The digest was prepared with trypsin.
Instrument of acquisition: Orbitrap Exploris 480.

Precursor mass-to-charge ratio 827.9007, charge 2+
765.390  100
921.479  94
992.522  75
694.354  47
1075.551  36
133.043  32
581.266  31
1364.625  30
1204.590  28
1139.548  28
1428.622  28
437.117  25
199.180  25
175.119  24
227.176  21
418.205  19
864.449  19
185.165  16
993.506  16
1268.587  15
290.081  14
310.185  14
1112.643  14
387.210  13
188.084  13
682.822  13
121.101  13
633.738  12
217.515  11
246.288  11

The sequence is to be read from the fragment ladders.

The precursor's neutral mass is 1653.787 Da, given m/z 827.9007 and charge 2+.

Take water plus a proton (19.018) as the start and read the y series from the C-terminus:
y1 175.119: +156.101 = R
y3 418.205: +243.086 = a gap that may be D + Q, or E + N, or G + W (this step gives no order)
y4 581.266: +163.061 = Y
y5 694.354: +113.088 = L/I
y6 765.390: +71.036 = A
y7 864.449: +99.059 = V
y8 921.479: +57.030 = G
y9 992.522: +71.043 = A
y10 1139.548: +147.026 = M(+15.99)
y11 1268.587: +129.039 = E
y12 1428.622: +160.035 = C(+57.02)
From the final y ion to the full peptide (MH+): 226.17 = possibly L/I + L/I

Take a proton (1.007) as the start and read the b series from the N-terminus:
b2 227.176: +226.169 = possibly L/I + L/I
b3 387.210: +160.034 = C(+57.02)

What the steps support is [226.169 Da]C[Carbamidomethyl]EM[Oxidation]AGVALY[243.086 Da]R; they leave the rest open. Any L could be I.

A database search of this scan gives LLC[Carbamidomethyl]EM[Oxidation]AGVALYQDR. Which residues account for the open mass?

LL weighs 226.168, for the gap of 226.169.
QD weighs 243.086, for the gap of 243.086.
Whole peptide: calculated 1653.785 Da, measured 1653.787.

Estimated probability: 99%
Peak identities: Imm-C(cam) = 133.043 | y(1) = 175.119 | a(2) = 199.180 | b(2) = 227.176 | int(C[Carbamidomethyl]E) = 290.081 | b(3) = 387.210 | y(3) = 418.205 | int(C[Carbamidomethyl]EM[Oxidation]) = 437.117 | y(4) = 581.266 | y(5) = 694.354 | y(6) = 765.390 | y(7) = 864.449 | y(8) = 921.479 | y(9) = 992.522 | y(10)-64 = 1075.551 | y(10) = 1139.548 | y(11)-64 = 1204.590 | y(11) = 1268.587 | y(12)-64 = 1364.625 | y(12) = 1428.622